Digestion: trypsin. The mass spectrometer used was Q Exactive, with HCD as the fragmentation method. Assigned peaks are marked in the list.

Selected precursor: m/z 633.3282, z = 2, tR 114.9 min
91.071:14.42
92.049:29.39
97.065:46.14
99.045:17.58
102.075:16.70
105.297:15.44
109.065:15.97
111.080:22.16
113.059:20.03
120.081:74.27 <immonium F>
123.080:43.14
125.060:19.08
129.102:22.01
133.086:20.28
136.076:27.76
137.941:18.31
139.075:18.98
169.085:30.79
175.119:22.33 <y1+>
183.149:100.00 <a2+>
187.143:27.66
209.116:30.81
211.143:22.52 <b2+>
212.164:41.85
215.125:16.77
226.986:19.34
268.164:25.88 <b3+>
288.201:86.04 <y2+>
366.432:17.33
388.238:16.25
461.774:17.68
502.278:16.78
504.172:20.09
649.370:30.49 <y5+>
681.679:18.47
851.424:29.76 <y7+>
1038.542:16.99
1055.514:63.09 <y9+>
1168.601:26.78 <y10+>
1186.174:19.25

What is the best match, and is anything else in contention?
PLGFSDVFDLR
Match probability: 99%
Other candidates: -

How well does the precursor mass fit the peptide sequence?
The m/z should be 633.3299 in theory, so the error is -2.6 ppm.

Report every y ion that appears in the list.
y1, y2, y5, y7, y9 and y10.

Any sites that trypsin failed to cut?
None.

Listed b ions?
b2 and b3.